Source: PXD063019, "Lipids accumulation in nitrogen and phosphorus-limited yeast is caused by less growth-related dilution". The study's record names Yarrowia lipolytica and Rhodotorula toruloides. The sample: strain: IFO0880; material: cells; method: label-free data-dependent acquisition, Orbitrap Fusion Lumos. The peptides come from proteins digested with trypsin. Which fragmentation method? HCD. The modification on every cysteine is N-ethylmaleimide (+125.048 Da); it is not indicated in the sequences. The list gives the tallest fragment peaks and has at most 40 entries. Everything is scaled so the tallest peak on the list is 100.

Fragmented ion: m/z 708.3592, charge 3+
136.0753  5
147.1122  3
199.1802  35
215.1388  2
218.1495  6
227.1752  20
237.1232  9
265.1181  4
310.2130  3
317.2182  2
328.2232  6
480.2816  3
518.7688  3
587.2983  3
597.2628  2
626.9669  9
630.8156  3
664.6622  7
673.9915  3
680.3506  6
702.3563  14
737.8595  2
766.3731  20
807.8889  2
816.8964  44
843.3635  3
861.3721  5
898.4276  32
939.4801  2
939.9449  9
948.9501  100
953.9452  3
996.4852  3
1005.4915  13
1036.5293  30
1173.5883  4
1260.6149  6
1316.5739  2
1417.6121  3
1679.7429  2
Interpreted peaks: 136.08 [immonium Y], 147.11 [y1], 199.18 [a2], 215.14 [LT internal], 218.15 [y2], 227.18 [b2], 237.12 [TY-CO internal], 265.12 [TY internal], 310.21 [b3-H2O], 317.22 [y3], 328.22 [b3], 480.28 [y4], 518.77 [y10++], 587.30 [y11++], 630.82 [y12++], 702.36 [precursor-H2O+++], 737.86 [y14++], 766.37 [y15++], 807.89 [y16-H2O++], 816.90 [y16++], 898.43 [y17++], 939.48 [y9], 939.94 [y18-H2O++], 948.95 [y18++], 996.49 [y19-H2O++], 1005.49 [y19++], 1036.53 [y10], 1173.59 [y11], 1260.61 [y12]
First choice: ILTYTGDVSHPSTAAEYVAK
Confidence in the match: near certain
Other candidates: n/a
Precursor mass error: -1.2 ppm
Matched intensity: 90%
Backbone bonds with an ion: 14 of 19
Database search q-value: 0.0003
Taxon: Rhodotorula toruloides
Measured neutral mass: 2122.056 Da
Order not fixed by the main ion series: D7-V8, S12-E16